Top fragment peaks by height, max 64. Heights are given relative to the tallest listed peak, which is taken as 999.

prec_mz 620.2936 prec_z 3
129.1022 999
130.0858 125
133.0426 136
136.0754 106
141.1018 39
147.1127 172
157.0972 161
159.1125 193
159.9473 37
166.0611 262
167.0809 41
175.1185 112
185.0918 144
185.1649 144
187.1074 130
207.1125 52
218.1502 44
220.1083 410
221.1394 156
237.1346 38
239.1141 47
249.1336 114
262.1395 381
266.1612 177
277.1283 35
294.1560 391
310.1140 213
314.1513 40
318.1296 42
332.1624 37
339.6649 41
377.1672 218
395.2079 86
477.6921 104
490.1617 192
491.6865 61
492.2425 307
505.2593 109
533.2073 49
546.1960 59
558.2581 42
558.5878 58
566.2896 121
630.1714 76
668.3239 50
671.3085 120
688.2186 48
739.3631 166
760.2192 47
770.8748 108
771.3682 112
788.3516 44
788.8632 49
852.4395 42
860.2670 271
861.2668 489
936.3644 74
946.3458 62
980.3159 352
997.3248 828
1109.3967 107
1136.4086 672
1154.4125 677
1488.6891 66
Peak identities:
129.10: y1-18
130.09: y1-17
133.04: immonium C(cam)
136.08: immonium Y
147.11: y1
159.11: a2
187.11: b2
262.14: y2
377.17: y3
505.26: y4
558.26: y14(3+)
558.59: y14(3+) 13C
668.32: y5
671.31: y11(2+)
739.36: y6
788.35: y13(2+)
852.44: y7
1488.69: y12
Call: VSPSFSQNC(cam)LAYKN(deam)DK
Estimated confidence: very high, 99%
Modifications: carbamidomethylation on C9 and deamidation on N14; Chemical formula: C80H123N21O28S; Calculated monoisotopic mass: 1857.8567 Da; Mass error: +1.2 ppm; Matched intensity: 29%; Bonds covered: 11 of 15; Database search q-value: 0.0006; Protein match: Autotaxin (ENPP2, Q13822); Position in protein: 659-674; Organism: Homo sapiens; Neutral mass: 1857.859 Da

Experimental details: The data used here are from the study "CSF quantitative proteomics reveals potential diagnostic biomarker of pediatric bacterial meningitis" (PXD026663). Taxon: Homo sapiens. CSF 50 ul, RapigestSF denaturation, DTT reduction, IAM alkylation, overnight trypsin digestion, desalting; nanoLC (EASY-nLC 1000) Q Exactive Plus, 120 min gradient, DDA HCD. Conditions of this sample: material: cerebrospinal fluid. For digestion, trypsin was used. Fragment m/z values are singly charged equivalents where a charge could be assigned, and as recorded otherwise.